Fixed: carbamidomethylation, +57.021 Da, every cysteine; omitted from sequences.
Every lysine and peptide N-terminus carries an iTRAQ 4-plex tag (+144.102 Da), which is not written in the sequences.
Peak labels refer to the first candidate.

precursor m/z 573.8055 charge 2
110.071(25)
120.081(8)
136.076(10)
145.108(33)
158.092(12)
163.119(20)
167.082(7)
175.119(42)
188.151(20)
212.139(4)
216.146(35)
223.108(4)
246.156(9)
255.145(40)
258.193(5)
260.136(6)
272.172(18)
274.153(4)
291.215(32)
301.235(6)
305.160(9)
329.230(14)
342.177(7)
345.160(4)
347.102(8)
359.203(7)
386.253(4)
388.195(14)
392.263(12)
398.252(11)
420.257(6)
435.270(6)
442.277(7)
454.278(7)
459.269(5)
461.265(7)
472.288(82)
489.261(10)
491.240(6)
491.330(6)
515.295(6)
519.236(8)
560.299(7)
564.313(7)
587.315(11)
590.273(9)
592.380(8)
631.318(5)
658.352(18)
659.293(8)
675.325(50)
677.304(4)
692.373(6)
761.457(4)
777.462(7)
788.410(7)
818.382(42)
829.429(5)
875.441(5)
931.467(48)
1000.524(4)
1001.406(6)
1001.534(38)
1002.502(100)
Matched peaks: 175.12 y1+ +R, 272.17 y2+ +P, 359.20 y3+ +S, 472.29 y4+ +L, 587.32 y5+ +D, 658.35 y6+ +A, 818.38 y7+ +C, 931.47 y8+ +L, 216.15 b1+ +A, 329.23 b2+ +L, 489.26 b3+ +C, 560.30 b4+ +A, 675.33 b5+ +D, 788.41 b6+ +L, 875.44 b7+ +S, 158.09 y1-NH3+, 255.15 y2-NH3+, 342.18 y3-NH3+, 454.28 y4-H2O+, 188.15 a1+, 301.24 a2+, 461.27 a3+, 345.16 internal-LCA, 347.10 internal-CAD, 145.11 cleaved tag
Rank 1: ALCADLSPR [0.99]
Bond coverage: 8 of 8
From protein: Xaa-Pro aminopeptidase 1 (Xpnpep1, Q6P1B1)
Neutral mass: 1145.596 Da

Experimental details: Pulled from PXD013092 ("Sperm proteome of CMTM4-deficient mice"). Organism(s): Mus musculus. Conditions of this sample: material: sperm; itraq mix: Cmtm4 knockout and wild type. The proteins were cleaved with trypsin. MS/MS acquired on Q Exactive.